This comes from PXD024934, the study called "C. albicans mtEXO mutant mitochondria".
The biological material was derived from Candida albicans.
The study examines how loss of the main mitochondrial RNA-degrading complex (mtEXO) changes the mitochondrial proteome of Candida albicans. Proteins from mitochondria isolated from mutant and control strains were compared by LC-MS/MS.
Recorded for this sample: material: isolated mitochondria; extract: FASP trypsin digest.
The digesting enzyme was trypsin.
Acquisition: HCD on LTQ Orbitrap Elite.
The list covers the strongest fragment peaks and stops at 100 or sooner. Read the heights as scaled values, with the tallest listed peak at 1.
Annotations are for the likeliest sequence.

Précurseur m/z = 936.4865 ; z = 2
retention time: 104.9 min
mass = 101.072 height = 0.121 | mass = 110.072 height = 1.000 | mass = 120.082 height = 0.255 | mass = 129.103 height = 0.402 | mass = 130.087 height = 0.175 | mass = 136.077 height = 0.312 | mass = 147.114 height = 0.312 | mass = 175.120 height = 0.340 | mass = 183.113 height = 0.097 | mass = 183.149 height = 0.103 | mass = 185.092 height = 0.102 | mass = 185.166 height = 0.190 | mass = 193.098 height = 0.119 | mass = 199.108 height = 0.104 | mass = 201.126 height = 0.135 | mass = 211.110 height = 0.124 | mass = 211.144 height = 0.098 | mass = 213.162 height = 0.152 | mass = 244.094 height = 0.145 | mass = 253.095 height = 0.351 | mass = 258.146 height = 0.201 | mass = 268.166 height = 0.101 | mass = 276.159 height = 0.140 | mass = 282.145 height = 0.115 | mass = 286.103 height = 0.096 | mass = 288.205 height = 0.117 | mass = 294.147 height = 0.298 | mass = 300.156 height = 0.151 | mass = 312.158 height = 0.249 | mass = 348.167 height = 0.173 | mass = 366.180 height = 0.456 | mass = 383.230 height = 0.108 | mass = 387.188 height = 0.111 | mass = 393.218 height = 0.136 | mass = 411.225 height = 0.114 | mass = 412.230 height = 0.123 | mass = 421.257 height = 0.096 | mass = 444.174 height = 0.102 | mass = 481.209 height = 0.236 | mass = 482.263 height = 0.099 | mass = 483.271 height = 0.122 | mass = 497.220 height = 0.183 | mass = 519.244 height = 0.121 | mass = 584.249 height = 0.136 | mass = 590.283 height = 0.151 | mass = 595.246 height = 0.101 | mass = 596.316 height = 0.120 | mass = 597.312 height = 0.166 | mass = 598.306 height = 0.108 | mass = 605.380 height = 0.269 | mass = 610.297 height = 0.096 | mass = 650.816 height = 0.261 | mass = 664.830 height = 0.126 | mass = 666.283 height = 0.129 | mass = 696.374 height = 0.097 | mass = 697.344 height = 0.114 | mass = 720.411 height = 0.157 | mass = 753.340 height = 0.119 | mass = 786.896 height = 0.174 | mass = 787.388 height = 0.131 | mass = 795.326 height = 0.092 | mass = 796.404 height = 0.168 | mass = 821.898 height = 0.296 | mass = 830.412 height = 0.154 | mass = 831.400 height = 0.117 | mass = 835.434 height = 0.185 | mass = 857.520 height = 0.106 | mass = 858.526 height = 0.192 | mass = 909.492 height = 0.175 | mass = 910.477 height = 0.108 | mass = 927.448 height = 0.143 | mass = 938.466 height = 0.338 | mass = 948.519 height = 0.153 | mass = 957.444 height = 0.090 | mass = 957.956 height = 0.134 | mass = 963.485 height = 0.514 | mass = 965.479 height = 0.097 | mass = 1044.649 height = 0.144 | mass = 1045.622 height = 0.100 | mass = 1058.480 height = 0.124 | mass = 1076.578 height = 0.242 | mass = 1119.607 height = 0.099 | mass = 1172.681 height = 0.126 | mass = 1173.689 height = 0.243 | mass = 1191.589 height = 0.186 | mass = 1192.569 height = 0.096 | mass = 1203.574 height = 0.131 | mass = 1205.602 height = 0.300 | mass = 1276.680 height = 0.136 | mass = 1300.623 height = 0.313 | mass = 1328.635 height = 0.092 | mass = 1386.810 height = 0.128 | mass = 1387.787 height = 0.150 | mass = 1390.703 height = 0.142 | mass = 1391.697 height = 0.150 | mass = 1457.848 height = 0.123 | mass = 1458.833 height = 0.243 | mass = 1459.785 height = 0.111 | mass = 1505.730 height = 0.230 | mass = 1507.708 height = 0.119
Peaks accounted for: y1 +K = 147.114, y2 +E = 276.159, y4 +NE = 519.244, y5 +A = 590.283, y6 +Y = 753.340, y8 +PL = 963.485, y9 +I = 1076.578, y10 +D = 1191.589, y11 +H = 1328.635, y11(2+) = 664.830, y13(2+) +PF = 786.896, y14(2+) +S = 830.412, b2 +LV = 213.162, b7 = 796.404, b8 +I = 909.492, y1-H2O = 129.103, y1-NH3 = 130.087, y2-H2O = 258.146, y3-H2O = 387.188, y14-NH3(2+) = 821.898, a2 = 185.166, HDI internal = 366.180, ANEE internal = 444.174, PFHD internal = 497.220, imm H = 110.072, imm F = 120.082, imm Y = 136.077
Possible sequences:
  LVSPFHDIPLYANEEK - almost certain
Explained intensity: 37%; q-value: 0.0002; Organism: Candida albicans; Neutral mass: 1870.958 Da; Order taken from the database: L1-V2, P4-F5, P9-L10, N13-E14